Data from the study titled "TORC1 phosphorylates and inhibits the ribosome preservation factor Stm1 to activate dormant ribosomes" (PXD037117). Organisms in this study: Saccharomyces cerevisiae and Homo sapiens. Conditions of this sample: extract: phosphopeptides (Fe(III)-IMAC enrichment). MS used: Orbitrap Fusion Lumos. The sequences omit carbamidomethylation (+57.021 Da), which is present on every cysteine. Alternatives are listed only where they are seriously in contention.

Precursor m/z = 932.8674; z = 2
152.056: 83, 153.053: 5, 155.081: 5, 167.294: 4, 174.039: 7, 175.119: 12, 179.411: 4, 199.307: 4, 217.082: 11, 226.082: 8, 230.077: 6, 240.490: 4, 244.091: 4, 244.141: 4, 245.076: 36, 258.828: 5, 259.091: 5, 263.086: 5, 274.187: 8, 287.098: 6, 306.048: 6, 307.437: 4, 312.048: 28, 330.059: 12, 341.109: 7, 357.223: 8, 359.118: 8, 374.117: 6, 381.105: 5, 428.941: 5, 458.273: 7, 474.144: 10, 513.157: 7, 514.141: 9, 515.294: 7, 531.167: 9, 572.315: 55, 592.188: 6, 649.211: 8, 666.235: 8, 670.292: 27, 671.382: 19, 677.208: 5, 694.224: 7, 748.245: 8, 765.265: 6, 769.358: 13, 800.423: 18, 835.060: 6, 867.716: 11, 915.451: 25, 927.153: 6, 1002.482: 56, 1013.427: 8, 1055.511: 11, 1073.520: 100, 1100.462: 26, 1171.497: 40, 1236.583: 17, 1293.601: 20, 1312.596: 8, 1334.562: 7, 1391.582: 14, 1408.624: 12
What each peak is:
1073.52: y11-H3PO4
1002.48: y10-H3PO4
572.32: y6-H3PO4
1171.50: y11
245.08: b2
670.29: y6
1100.46: y10
915.45: y9-H3PO4
1293.60: y13-H3PO4
671.38: y7-H3PO4
800.42: y8-H3PO4
1236.58: y12-H3PO4
1391.58: y13
769.36: y7
175.12: y1
1408.62: y14-H3PO4
217.08: a2
474.14: b4
514.14: b5-NH3
531.17: b5
226.08: int EN-H2O
666.24: a6
1013.43: y9
357.22: y3-H3PO4
748.25: b7-NH3
359.12: b3
458.27: y4-H3PO4
694.22: b6
341.11: b3-H2O
515.29: y5-H3PO4
513.16: b5-H2O
1334.56: y12
287.10: int NDG
765.27: b7
230.08: int ND
677.21: b6-NH3
244.09: int EN
244.14: y2-H3PO4
Shortlist:
1) DENDGYASDEVGGTLS(ph)R - 95%
Mods: phosphorylation on S16
Formula: C71H110N21O36P
Monoisotopic mass: 1863.7160 Da
Precursor mass error: +2.3 ppm
Intensity explained: 72%
Observed mass: 1863.720 Da
Residues the ladder does not order: D1-E2, D9-E10, G12-S16